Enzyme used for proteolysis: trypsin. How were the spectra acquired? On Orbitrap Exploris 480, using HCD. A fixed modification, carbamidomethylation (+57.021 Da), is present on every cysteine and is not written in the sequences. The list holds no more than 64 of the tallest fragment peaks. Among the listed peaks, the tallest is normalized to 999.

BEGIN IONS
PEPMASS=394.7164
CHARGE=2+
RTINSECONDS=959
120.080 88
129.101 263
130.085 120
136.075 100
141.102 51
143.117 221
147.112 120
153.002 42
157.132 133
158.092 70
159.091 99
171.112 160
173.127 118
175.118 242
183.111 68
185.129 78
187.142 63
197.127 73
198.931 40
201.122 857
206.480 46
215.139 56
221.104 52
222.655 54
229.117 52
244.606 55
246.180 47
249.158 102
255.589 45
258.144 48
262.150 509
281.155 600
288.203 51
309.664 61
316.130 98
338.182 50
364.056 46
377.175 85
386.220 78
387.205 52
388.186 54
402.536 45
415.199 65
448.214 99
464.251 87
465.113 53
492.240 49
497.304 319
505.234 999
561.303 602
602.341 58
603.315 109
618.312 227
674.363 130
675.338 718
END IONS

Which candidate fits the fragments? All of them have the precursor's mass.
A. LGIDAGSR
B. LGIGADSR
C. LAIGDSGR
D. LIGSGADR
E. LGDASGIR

The answer is B, LGIGADSR. Match counts for b and y ions: 7 for A, 9 for B, 3 for C, 3 for D and 6 for E.

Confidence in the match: 99%
Fragment annotation: 175.118: y1 | 262.150: y2 | 377.175: y3 | 448.214: y4 | 505.234: y5 | 618.312: y6 | 309.664: y6++ | 675.338: y7 | 171.112: b2 | 158.092: y1-NH3 | 244.606: y5-NH3++ | 143.117: a2